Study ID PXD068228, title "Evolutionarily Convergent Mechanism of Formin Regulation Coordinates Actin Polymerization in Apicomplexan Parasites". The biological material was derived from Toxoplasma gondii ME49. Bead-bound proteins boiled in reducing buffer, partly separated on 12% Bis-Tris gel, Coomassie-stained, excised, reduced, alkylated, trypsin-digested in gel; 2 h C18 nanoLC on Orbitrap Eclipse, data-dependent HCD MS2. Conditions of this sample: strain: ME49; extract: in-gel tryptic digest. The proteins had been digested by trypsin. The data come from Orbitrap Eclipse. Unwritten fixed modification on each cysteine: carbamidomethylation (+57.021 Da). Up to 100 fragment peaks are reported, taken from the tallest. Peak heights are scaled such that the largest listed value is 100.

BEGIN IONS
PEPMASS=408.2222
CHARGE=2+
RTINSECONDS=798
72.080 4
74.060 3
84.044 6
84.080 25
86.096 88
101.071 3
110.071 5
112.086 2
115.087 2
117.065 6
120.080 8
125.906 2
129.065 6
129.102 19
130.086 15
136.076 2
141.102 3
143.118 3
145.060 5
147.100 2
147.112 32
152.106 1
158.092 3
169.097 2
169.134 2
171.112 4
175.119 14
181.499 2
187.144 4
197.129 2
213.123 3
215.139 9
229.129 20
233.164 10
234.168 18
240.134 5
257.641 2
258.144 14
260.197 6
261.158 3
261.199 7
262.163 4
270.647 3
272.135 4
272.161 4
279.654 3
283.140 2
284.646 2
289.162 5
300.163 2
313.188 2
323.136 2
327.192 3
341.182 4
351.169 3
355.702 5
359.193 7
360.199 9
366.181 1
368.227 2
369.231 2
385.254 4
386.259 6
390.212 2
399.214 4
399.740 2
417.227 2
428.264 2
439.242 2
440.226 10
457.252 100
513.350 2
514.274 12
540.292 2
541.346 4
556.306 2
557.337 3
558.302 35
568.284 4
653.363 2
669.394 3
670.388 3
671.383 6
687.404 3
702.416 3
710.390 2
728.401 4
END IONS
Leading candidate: SGVRGPDK (0.30); SGVRGDPK (0.10); another sequence or form (0.60)
The peaks leave doubt about the order of one residue pair.
Neutral mass: 814.430 Da
Marked peaks for the leading candidate:
  147.112 y1
  359.193 y3
  671.383 y6
  728.401 y7
  145.060 b2
  457.252 b5
  229.129 b5^2
  129.102 y1-H2O
  130.086 y1-NH3
  341.182 y3-H2O
  327.192 y6-H2O^2
  710.390 y7-H2O
  355.702 y7-H2O^2
  439.242 b5-H2O
  440.226 b5-NH3
  117.065 a2
  399.214 prec-H2O^2
  72.080 imm. V
  84.080 imm. K-NH3
  112.086 imm. R-NH3